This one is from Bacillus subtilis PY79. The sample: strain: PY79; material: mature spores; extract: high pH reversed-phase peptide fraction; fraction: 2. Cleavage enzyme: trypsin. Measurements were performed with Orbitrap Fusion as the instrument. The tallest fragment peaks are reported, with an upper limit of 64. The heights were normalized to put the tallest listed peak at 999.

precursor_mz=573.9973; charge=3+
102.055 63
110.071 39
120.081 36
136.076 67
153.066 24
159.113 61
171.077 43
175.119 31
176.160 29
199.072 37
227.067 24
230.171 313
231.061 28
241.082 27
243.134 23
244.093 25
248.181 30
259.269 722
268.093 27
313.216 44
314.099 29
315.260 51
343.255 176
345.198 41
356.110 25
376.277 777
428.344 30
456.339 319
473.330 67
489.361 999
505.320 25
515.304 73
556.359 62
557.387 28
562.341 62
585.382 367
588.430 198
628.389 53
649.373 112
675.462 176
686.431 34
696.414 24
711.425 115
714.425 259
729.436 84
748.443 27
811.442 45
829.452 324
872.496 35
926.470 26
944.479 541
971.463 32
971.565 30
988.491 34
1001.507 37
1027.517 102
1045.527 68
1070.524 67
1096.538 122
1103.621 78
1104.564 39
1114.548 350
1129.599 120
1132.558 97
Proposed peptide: (+229.16)-LIEEDDTSVLK(+229.16) 0.99
Matched intensity: 68%; Cleavages seen: 10 of 10; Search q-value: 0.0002; Taxon: Bacillus subtilis; Measured neutral mass: 1718.970 Da; Stretches of unproven order: none
Labelled peaks: 102.055 -> immonium E | 230.171 -> whole tag | 231.061 -> internal-DD | 243.134 -> internal-IE | 315.260 -> a1 | 343.255 -> b1 | 376.277 -> y1 | 428.344 -> a2 | 456.339 -> b2 | 489.361 -> y2 | 557.387 -> a3 | 585.382 -> b3 | 588.430 -> y3 | 675.462 -> y4 | 686.431 -> a4 | 696.414 -> b4-H2O | 714.425 -> b4 | 811.442 -> b5-H2O | 829.452 -> b5 | 926.470 -> b6-H2O | 944.479 -> b6 | 1027.517 -> b7-H2O | 1045.527 -> b7 | 1104.564 -> a8 | 1114.548 -> b8-H2O | 1132.558 -> b8